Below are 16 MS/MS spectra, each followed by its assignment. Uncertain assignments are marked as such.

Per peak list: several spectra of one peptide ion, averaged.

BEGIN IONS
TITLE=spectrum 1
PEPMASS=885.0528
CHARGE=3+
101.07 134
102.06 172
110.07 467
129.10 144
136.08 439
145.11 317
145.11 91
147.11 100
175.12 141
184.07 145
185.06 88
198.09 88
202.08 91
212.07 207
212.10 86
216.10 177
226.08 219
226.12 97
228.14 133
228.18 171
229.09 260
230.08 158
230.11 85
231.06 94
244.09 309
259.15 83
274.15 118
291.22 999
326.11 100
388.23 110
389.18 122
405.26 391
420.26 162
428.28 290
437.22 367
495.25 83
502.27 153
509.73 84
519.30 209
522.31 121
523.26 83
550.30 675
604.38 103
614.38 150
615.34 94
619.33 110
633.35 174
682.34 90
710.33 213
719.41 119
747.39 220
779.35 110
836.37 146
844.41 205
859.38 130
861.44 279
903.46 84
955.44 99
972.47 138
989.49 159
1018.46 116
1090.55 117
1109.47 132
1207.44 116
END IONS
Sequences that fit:
* [iTRAQ4plex]-EYIC[Carbamidomethyl]S[Phospho]SNELNETQNNNNNK[iTRAQ4plex] (0.55)
* [iTRAQ4plex]-EYIC[Carbamidomethyl]SS[Phospho]NELNETQNNNNNK[iTRAQ4plex] (0.45)
The fragments leave the site open.
Ion assignments under the best match: 101.07 [Q immonium], 102.06 [E immonium], 136.08 [Y immonium], 145.11 [tag ion], 184.07 [int. SN-H2O], 202.08 [int. SN], 212.10 [int. TQ-H2O], 216.10 [int. NE-CO], 226.08 [int. NE-H2O], 228.14 [int. LN], 229.09 [int. NN], 230.11 [int. TQ], 244.09 [int. NE], 274.15 [b1], 291.22 [y1], 388.23 [y2-NH3], 405.26 [y2], 437.22 [b2], 495.25 [y7 2+], 519.30 [y3], 522.31 [a3], 550.30 [b3], 615.34 [y4-H2O], 633.35 [y4], 682.34 [a4], 710.33 [b4], 747.39 [y5], 779.35 [b5-H3PO4], 844.41 [y6-NH3], 861.44 [y6], 972.47 [y7-NH3], 989.49 [y7], 1109.47 [b8-H3PO4], 1207.44 [b8]

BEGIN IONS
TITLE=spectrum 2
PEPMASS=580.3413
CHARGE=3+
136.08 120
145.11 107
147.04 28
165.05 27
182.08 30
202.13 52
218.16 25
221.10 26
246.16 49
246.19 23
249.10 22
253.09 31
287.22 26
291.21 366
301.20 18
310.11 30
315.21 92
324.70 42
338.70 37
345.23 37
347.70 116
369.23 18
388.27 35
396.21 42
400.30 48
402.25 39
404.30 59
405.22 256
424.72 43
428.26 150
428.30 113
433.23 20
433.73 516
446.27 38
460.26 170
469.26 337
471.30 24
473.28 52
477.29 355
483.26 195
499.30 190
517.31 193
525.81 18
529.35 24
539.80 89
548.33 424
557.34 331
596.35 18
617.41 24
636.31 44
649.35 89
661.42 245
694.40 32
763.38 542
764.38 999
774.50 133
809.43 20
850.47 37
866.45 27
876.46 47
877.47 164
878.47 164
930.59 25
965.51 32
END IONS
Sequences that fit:
* [iTRAQ4plex]-GIIEHDGVLLAWK[iTRAQ4plex] (0.99)
Molecular formula: C76[13C]6H131N19[15N]2O20
Calculated monoisotopic mass: 1738.0021 Da
Backbone bonds with an ion: 12 of 12
Ion assignments: 145.11 [tag ion], 202.13 [b1], 253.09 [int. HD], 287.22 [a2], 291.21 [y1], 310.11 [int. HDG], 315.21 [b2], 338.70 [b5-H2O 2+], 347.70 [b5 2+], 396.21 [b6-H2O 2+], 400.30 [a3], 405.22 [b6 2+], 424.72 [b7-H2O 2+], 428.30 [b3], 433.73 [b7 2+], 477.29 [y2], 483.26 [b8 2+], 529.35 [a4], 539.80 [b9 2+], 548.33 [y3], 557.34 [b4], 596.35 [b10 2+], 661.42 [y4], 694.40 [b5], 774.50 [y5], 809.43 [b6], 866.45 [b7], 930.59 [y7], 965.51 [b8]

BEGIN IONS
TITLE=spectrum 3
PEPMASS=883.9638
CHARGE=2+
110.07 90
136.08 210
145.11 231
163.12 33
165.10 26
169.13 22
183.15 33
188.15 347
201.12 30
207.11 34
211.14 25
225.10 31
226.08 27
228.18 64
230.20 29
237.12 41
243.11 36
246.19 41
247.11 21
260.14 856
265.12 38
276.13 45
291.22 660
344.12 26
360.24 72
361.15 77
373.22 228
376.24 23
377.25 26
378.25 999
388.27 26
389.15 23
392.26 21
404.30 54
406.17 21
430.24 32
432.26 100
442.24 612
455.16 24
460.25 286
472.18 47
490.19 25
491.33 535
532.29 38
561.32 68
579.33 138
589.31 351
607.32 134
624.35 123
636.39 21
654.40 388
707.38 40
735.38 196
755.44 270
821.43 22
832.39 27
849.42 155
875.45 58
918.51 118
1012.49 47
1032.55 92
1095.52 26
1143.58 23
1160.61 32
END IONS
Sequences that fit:
* [iTRAQ4plex]-DISFQNYTYLSK[iTRAQ4plex] (0.99)
Molecular formula: C76[13C]6H123N17[15N]2O24
Calculated monoisotopic mass: 1765.9130 Da
Backbone bonds with an ion: 11 of 11
Ion assignments: 136.08 [Y immonium], 145.11 [tag ion], 201.12 [int. IS], 237.12 [int. YT-CO], 243.11 [int. QN], 247.11 [int. YT-H2O], 260.14 [b1], 265.12 [int. YT], 276.13 [int. FQ], 291.22 [y1], 360.24 [y2-H2O], 373.22 [b2], 378.25 [y2], 406.17 [int. QNY], 432.26 [a3], 442.24 [b3-H2O], 460.25 [b3], 491.33 [y3], 579.33 [a4], 589.31 [b4-H2O], 607.32 [b4], 636.39 [y4-H2O], 654.40 [y4], 707.38 [a5], 735.38 [b5], 755.44 [y5], 821.43 [a6], 832.39 [b6-NH3], 849.42 [b6], 875.45 [prec-NH3 2+], 918.51 [y6], 1012.49 [b7], 1032.55 [y7], 1095.52 [b8-H2O], 1143.58 [y8-NH3], 1160.61 [y8]

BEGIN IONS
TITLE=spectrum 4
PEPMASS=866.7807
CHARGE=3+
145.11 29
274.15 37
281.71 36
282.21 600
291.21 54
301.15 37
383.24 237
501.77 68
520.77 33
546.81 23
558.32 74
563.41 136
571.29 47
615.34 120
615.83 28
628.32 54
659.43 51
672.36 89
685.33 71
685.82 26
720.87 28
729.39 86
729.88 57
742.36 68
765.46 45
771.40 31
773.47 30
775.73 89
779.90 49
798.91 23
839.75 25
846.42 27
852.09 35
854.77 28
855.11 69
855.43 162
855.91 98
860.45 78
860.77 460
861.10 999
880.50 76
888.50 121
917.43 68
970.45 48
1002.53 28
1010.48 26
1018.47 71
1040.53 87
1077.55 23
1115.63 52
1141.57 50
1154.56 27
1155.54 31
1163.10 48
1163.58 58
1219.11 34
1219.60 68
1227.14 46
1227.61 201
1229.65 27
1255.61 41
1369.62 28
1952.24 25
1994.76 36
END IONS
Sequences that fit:
* [iTRAQ4plex]-ELK[iTRAQ4plex]NDNLNNNTC[Carbamidomethyl]DSDK[iTRAQ4plex]K[iTRAQ4plex] (0.99)
Molecular formula: C95[13C]12H180N30[15N]4O38S
Calculated monoisotopic mass: 2597.3202 Da
Backbone bonds with an ion: 14 of 16
Ion assignments: 145.11 [tag ion], 274.15 [b1], 282.21 [y2 2+], 291.21 [y1], 383.24 [y4 2+], 501.77 [b6 2+], 520.77 [y6 2+], 558.32 [b7 2+], 563.41 [y2], 571.29 [y7 2+], 615.34 [b8 2+], 615.83 [b8 2+ isotope], 628.32 [y8 2+], 659.43 [b3], 672.36 [b9 2+], 685.33 [y9 2+], 720.87 [b10-NH3 2+], 729.39 [b10 2+], 729.88 [b10 2+ isotope], 742.36 [y10 2+], 765.46 [y4], 771.40 [b11-NH3 2+], 773.47 [b4], 775.73 [y16 3+], 779.90 [b11 2+], 798.91 [y11 2+], 855.91 [y12 2+], 860.77 [prec-H2O 3+], 861.10 [prec-NH3 3+], 880.50 [y5], 888.50 [b5], 917.43 [b13 2+], 970.45 [y14 2+], 1002.53 [b6], 1018.47 [b15 2+], 1040.53 [y6], 1115.63 [b7], 1141.57 [y7], 1154.56 [b16 2+], 1163.10 [y16 2+], 1229.65 [b8], 1255.61 [y8], 1369.62 [y9]

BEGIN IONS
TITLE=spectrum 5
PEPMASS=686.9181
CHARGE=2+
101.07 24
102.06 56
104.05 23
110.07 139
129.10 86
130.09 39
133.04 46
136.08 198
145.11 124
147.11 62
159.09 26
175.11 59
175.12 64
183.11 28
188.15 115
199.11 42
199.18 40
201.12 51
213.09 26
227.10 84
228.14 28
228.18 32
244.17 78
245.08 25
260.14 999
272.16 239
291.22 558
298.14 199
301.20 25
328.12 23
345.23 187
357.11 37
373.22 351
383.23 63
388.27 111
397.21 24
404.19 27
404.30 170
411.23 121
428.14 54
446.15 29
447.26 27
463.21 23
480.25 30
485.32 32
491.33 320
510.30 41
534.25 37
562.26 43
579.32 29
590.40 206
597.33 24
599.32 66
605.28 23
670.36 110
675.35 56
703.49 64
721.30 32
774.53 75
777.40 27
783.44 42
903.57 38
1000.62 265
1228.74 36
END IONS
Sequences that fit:
* [iTRAQ4plex]-DIPEAIVSIK[iTRAQ4plex] (0.99)
Molecular formula: C57[13C]6H109N13[15N]2O18
Calculated monoisotopic mass: 1371.8217 Da
Backbone bonds with an ion: 9 of 9
Ion assignments: 102.06 [E immonium], 145.11 [tag ion], 183.11 [int. SI-H2O], 199.11 [int. PE-CO], 201.12 [int. SI], 227.10 [int. PE], 260.14 [b1], 291.22 [y1], 298.14 [int. PEA], 345.23 [a2], 373.22 [b2], 404.30 [y2], 411.23 [int. IPEA], 491.33 [y3], 510.30 [int. PEAIV], 590.40 [y4], 597.33 [int. PEAIVS], 599.32 [b4], 670.36 [b5], 703.49 [y5], 774.53 [y6], 783.44 [b6], 903.57 [y7], 1000.62 [y8]

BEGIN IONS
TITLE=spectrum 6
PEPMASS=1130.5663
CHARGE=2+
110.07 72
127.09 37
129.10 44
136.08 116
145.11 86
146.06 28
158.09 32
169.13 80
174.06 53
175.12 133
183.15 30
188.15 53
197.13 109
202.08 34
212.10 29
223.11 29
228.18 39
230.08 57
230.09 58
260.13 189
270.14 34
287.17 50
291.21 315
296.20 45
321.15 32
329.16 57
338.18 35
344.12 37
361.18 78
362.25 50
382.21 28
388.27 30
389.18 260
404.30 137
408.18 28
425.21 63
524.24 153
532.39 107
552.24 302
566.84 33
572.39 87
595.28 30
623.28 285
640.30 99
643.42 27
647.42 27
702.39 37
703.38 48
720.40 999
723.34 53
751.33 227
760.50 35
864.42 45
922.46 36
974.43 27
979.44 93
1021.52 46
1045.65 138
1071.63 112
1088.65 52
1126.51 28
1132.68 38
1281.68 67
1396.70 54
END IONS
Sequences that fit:
* [iTRAQ4plex]-DEYAQIDFIVSDPVVSYR (0.99)
Molecular formula: C100[13C]3H154N23[15N]O33
Calculated monoisotopic mass: 2259.1181 Da
Backbone bonds with an ion: 14 of 17
Ion assignments: 136.08 [Y immonium], 145.11 [tag ion], 158.09 [y1-NH3], 169.13 [int. PV-CO], 175.12 [y1], 197.13 [int. PV], 260.13 [b1], 296.20 [int. PVV], 321.15 [y2-NH3], 338.18 [y2], 361.18 [a2], 389.18 [b2], 408.18 [y3-NH3], 425.21 [y3], 524.24 [a3], 552.24 [b3], 595.28 [a4], 623.28 [b4], 702.39 [y6-H2O], 703.38 [y6-NH3], 720.40 [y6], 723.34 [a5], 751.33 [b5], 864.42 [b6], 922.46 [y8], 979.44 [b7], 1021.52 [y9], 1126.51 [b8], 1281.68 [y11], 1396.70 [y12]

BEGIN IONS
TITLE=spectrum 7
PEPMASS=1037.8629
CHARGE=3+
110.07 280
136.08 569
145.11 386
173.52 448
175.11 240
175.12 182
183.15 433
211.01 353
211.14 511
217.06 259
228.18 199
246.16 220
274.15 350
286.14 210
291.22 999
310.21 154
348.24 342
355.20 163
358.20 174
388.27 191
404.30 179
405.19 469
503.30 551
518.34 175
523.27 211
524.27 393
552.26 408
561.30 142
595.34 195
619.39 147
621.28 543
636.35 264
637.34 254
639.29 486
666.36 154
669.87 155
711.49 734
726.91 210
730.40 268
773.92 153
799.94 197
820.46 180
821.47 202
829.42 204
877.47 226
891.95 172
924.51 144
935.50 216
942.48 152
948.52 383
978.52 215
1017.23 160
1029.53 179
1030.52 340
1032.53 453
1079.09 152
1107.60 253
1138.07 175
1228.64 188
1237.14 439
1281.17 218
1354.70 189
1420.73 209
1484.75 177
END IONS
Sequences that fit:
* [iTRAQ4plex]-EMFSPYGTVEEVFIMK[iTRAQ4plex]DNSTGLGK[iTRAQ4plex] (0.99)
Molecular formula: C131[13C]9H219N30[15N]3O42S2
Calculated monoisotopic mass: 3110.5670 Da
Backbone bonds with an ion: 13 of 23
Ion assignments: 136.08 [Y immonium], 145.11 [tag ion], 246.16 [a1], 274.15 [b1], 291.22 [y1], 348.24 [y2], 405.19 [b2], 518.34 [y4], 524.27 [a3], 552.26 [b3], 595.34 [y9-H2O 2+], 619.39 [y5], 621.28 [b4-H2O], 639.29 [b4], 669.87 [y10 2+], 799.94 [y12 2+], 820.46 [y7], 935.50 [y8], 978.52 [y15 2+], 1228.64 [y20-NH3 2+], 1237.14 [y20 2+]

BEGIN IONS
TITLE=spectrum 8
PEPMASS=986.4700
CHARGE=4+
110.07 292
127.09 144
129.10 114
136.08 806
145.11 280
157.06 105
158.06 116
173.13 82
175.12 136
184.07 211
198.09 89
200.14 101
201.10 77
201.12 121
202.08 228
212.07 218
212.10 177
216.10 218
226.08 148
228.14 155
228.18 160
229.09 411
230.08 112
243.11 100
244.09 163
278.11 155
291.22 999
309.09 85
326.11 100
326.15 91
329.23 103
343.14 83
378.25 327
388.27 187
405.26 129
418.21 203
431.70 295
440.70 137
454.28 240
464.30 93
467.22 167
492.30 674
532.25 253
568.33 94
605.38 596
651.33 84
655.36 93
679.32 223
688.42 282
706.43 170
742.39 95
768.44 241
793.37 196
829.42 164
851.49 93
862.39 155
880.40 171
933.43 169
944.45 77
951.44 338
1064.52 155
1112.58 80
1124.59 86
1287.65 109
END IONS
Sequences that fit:
* [iTRAQ4plex]-ASDNFNSALSSGANTNANSNSSSLSIYNNQYLNSK[iTRAQ4plex] (0.90)
Molecular formula: C158[13C]6H256N48[15N]2O63
Calculated monoisotopic mass: 3941.8507 Da
Backbone bonds with an ion: 14 of 34
Ion assignments: 136.08 [Y immonium], 145.11 [tag ion], 173.13 [int. LS-CO], 184.07 [int. NS-H2O], 198.09 [int. NT-H2O], 200.14 [int. LN-CO], 201.10 [int. NN-CO], 201.12 [int. LS], 202.08 [int. NS], 216.10 [int. NT], 228.14 [int. LN], 229.09 [int. NN], 230.08 [int. DN], 243.11 [int. NQ], 278.11 [int. YN], 291.22 [y1], 378.25 [y2], 418.21 [b3], 492.30 [y3], 532.25 [b4], 605.38 [y4], 651.33 [a5], 679.32 [b5], 768.44 [y5], 793.37 [b6], 862.39 [b7-H2O], 880.40 [b7], 933.43 [b8-H2O], 951.44 [b8], 1064.52 [b9], 1124.59 [y8], 1287.65 [y9]

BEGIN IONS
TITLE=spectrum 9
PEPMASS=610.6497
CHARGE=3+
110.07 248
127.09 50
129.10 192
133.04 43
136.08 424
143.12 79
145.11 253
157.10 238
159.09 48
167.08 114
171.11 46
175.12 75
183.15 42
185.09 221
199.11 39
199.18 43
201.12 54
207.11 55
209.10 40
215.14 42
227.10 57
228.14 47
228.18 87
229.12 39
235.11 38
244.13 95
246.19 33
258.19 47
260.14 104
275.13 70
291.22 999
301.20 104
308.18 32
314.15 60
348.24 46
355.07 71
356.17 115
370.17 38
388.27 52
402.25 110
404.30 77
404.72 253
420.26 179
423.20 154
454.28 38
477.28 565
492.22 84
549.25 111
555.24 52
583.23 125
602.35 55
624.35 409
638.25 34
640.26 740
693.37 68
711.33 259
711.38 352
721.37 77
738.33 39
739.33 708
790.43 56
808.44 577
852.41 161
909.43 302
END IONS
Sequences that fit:
* [iTRAQ4plex]-DYC[Carbamidomethyl]GVLGLPSFGEK[iTRAQ4plex] (0.99)
Molecular formula: C77[13C]6H128N18[15N]2O24S
Calculated monoisotopic mass: 1828.9273 Da
Backbone bonds with an ion: 13 of 13
Ion assignments: 129.10 [int. GV-CO], 133.04 [C(cam) immonium], 136.08 [Y immonium], 143.12 [int. LG-CO], 145.11 [tag ion], 157.10 [int. GV], 167.08 [int. PS-H2O], 171.11 [int. LG], 185.09 [int. PS], 207.11 [int. SF-CO], 235.11 [int. SF], 260.14 [b1], 291.22 [y1], 402.25 [y2-H2O], 404.72 [y6 2+], 420.26 [y2], 423.20 [b2], 477.28 [y3], 555.24 [a3], 583.23 [b3], 624.35 [y4], 640.26 [b4], 693.37 [y5-H2O], 711.33 [a5], 711.38 [y5], 739.33 [b5], 790.43 [y6-H2O], 808.44 [y6], 852.41 [b6], 909.43 [b7]

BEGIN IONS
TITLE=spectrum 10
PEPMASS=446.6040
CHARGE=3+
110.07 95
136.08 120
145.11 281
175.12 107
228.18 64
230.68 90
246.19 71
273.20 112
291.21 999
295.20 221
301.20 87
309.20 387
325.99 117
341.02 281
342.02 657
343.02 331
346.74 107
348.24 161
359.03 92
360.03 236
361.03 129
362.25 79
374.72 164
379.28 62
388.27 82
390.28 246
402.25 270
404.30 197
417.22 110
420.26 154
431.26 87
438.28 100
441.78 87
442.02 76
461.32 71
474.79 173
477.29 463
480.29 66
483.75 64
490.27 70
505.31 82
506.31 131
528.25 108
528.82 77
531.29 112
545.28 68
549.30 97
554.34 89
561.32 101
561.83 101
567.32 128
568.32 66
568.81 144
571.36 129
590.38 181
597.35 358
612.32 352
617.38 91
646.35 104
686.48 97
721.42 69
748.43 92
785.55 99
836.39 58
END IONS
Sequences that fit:
* [iTRAQ4plex]-AK[iTRAQ4plex]EMLWK[iTRAQ4plex] (0.99)
Molecular formula: C54[13C]9H104N13[15N]3O13S
Calculated monoisotopic mass: 1336.7902 Da
Backbone bonds with an ion: 5 of 6
Ion assignments: 145.11 [tag ion], 273.20 [y1-H2O], 291.21 [y1], 309.20 [b3 2+], 374.72 [b4 2+], 417.22 [y5-NH3 2+], 431.26 [b5 2+], 477.29 [y2], 561.83 [y6 2+], 590.38 [y3], 617.38 [b3], 721.42 [y4], 748.43 [b4]

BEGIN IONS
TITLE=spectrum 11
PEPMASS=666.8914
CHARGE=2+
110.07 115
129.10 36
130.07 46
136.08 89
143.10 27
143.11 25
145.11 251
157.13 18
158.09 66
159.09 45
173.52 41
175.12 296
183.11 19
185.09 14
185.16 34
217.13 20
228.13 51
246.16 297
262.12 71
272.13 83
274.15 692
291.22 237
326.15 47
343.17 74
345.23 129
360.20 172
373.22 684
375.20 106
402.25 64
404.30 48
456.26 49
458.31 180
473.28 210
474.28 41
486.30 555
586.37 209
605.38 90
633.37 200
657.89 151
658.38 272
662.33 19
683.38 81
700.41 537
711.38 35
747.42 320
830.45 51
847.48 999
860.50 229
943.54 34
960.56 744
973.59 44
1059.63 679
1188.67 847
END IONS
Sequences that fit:
* [iTRAQ4plex]-EVLFNLLANR (0.99)
Molecular formula: C58[13C]3H101N16[15N]O16
Calculated monoisotopic mass: 1331.7683 Da
Backbone bonds with an ion: 8 of 9
Ion assignments: 145.11 [tag ion], 158.09 [y1-NH3], 175.12 [y1], 228.13 [int. NL], 246.16 [a1], 262.12 [int. FN], 272.13 [y2-NH3], 274.15 [b1], 343.17 [y3-NH3], 345.23 [a2], 360.20 [y3], 373.22 [b2], 375.20 [int. LFN], 456.26 [y4-NH3], 458.31 [a3], 473.28 [y4], 474.28 [int. VLFN], 486.30 [b3], 586.37 [y5], 605.38 [a4], 633.37 [b4], 657.89 [prec-H2O 2+], 658.38 [prec-NH3 2+], 683.38 [y6-NH3], 700.41 [y6], 747.42 [b5], 830.45 [y7-NH3], 847.48 [y7], 860.50 [b6], 943.54 [y8-NH3], 960.56 [y8], 973.59 [b7], 1059.63 [y9]

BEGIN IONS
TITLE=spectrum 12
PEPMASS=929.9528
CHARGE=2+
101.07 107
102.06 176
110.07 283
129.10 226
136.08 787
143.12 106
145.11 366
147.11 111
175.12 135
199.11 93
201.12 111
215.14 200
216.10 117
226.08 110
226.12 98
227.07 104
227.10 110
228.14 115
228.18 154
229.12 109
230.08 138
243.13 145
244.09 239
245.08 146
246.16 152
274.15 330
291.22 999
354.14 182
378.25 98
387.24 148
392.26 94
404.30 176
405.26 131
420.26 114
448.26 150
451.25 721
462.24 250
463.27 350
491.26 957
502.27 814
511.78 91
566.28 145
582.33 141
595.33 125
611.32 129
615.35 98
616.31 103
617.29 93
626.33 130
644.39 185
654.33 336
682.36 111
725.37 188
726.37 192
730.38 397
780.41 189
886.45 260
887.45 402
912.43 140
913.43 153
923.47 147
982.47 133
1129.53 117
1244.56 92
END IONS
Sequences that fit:
* [iTRAQ4plex]-EIDIDFSDTLDC[Carbamidomethyl]K[iTRAQ4plex] (0.99)
Molecular formula: C74[13C]6H127N17[15N]2O29S
Calculated monoisotopic mass: 1857.8910 Da
Backbone bonds with an ion: 10 of 12
From protein: Uncharacterized protein PF3D7_1446700 (PF14_0444, Q8IL06)
Position in protein: 244-256
Species: Plasmodium falciparum
Ion assignments: 102.06 [E immonium], 145.11 [tag ion], 246.16 [a1], 274.15 [b1], 291.22 [y1], 387.24 [b2], 451.25 [y2], 502.27 [b3], 566.28 [y3], 615.35 [b4], 730.38 [b5], 780.41 [y5], 982.47 [y7], 1129.53 [y8], 1244.56 [y9]

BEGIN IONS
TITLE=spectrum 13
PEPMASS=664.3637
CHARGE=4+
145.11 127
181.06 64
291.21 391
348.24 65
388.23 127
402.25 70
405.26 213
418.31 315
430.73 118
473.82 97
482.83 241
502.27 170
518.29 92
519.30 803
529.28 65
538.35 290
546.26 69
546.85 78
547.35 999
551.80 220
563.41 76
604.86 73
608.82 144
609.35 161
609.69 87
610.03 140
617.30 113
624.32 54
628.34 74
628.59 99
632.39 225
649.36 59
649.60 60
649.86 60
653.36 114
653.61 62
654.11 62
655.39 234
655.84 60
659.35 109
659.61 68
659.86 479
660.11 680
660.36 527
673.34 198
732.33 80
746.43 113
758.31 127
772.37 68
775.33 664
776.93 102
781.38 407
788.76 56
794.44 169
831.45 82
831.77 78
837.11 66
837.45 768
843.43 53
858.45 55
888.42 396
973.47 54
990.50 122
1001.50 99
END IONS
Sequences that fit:
* [iTRAQ4plex]-ETLRSELENETDEEK[iTRAQ4plex]K[iTRAQ4plex]K[iTRAQ4plex] (0.99)
Molecular formula: C101[13C]12H192N28[15N]4O40
Calculated monoisotopic mass: 2653.4258 Da
Backbone bonds with an ion: 11 of 16
Ion assignments: 145.11 [tag ion], 291.21 [y1], 402.25 [int. EK[iTRAQ4plex]], 418.31 [y3 2+], 430.73 [b6 2+], 473.82 [y4-H2O 2+], 482.83 [y4 2+], 518.29 [y9 3+], 538.35 [y5-H2O 2+], 547.35 [y5 2+], 551.80 [b8 2+], 563.41 [y2], 604.86 [y6 2+], 608.82 [b9 2+], 655.39 [y7 2+], 659.86 [prec-H2O 4+], 660.11 [prec-NH3 4+], 660.36 [prec-NH3 4+ isotope], 673.34 [b10 2+], 772.37 [b12-H2O 2+], 776.93 [y9 2+], 781.38 [b12 2+], 794.44 [y16 3+], 843.43 [b6-NH3]

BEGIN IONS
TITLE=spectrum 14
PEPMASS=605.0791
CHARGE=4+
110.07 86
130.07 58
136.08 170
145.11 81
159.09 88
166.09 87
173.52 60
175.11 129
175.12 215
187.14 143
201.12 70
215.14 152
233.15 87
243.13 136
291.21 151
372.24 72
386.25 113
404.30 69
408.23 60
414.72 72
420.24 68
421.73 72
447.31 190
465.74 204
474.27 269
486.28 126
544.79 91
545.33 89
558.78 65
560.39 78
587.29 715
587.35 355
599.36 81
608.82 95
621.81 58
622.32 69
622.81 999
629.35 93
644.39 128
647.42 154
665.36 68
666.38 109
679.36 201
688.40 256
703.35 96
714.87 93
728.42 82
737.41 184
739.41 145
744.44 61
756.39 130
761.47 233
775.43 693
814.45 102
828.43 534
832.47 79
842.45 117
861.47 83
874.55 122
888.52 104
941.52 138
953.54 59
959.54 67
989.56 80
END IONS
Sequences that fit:
* [iTRAQ4plex]-FVTHVSDWGALATISTLEAVR (0.99)
Molecular formula: C107[13C]3H173N28[15N]O32
Calculated monoisotopic mass: 2416.2872 Da
Backbone bonds with an ion: 15 of 20
Ion assignments: 110.07 [H immonium], 145.11 [tag ion], 159.09 [W immonium], 175.12 [y1], 187.14 [int. TI-CO], 201.12 [int. VT], 215.14 [int. TI], 243.13 [int. LE], 408.23 [b6 2+], 465.74 [b7 2+], 474.27 [y4], 486.28 [y9-H2O 2+], 558.78 [b8 2+], 587.29 [b9 2+], 587.35 [y5], 622.81 [b10 2+], 629.35 [b4], 679.36 [b11 2+], 688.40 [y6], 714.87 [b12 2+], 728.42 [b5], 756.39 [b13-H2O 2+], 775.43 [y7], 888.52 [y8], 989.56 [y9]

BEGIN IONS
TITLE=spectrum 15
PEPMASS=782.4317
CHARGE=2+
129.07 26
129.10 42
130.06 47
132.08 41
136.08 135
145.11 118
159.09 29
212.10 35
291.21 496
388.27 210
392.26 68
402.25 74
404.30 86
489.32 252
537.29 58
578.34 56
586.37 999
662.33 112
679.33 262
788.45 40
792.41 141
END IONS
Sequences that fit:
* [iTRAQ4plex]-FSWNLWPPTK[iTRAQ4plex] (0.99)
Molecular formula: C72[13C]6H110N16[15N]2O16
Calculated monoisotopic mass: 1562.8489 Da
Backbone bonds with an ion: 6 of 9
Ion assignments: 145.11 [tag ion], 159.09 [W immonium], 291.21 [y1], 392.26 [y2], 489.32 [y3], 537.29 [a3], 586.37 [y4], 679.33 [b4], 792.41 [b5]

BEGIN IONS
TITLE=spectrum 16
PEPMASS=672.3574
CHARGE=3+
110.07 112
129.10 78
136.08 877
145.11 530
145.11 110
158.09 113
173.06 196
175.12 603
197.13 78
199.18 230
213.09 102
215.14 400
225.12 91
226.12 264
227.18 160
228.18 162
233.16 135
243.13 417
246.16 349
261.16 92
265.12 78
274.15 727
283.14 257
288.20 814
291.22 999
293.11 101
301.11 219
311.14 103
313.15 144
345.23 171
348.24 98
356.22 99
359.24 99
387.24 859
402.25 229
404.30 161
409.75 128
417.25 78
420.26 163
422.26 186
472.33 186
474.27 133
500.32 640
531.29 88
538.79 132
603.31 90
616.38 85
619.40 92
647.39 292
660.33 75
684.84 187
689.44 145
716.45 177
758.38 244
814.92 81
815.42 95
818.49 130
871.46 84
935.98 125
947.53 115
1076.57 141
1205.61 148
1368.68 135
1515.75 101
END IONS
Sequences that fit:
* [iTRAQ4plex]-ELIFYEEEEK[iTRAQ4plex]ELR (0.99)
Molecular formula: C86[13C]6H143N19[15N]2O29
Calculated monoisotopic mass: 2014.0503 Da
Backbone bonds with an ion: 12 of 12
Ion assignments: 136.08 [Y immonium], 145.11 [tag ion], 158.09 [y1-NH3], 175.12 [y1], 199.18 [int. LI-CO], 215.14 [int. EL-CO], 225.12 [int. EL-H2O], 227.18 [int. LI], 233.16 [int. IF-CO], 243.13 [int. EL], 246.16 [a1], 261.16 [int. IF], 265.12 [int. YE-CO], 274.15 [b1], 283.14 [int. FY-CO], 288.20 [y2], 293.11 [int. YE], 311.14 [int. FY], 345.23 [y4 2+], 359.24 [a2], 387.24 [b2], 402.25 [int. EK[iTRAQ4plex]], 409.75 [y5 2+], 417.25 [y3], 472.33 [a3], 474.27 [y6 2+], 500.32 [b3], 531.29 [int. EEK[iTRAQ4plex]], 538.79 [y7 2+], 603.31 [y8 2+], 619.40 [a4], 647.39 [b4], 660.33 [int. EEEK[iTRAQ4plex]], 684.84 [y9 2+], 689.44 [y4], 758.38 [y10 2+], 814.92 [y11 2+], 815.42 [y11 2+ isotope], 818.49 [y5], 871.46 [y12 2+], 947.53 [y6], 1076.57 [y7], 1205.61 [y8], 1368.68 [y9], 1515.75 [y10]

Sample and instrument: Species sampled: Plasmodium falciparum. Frag. method: HCD.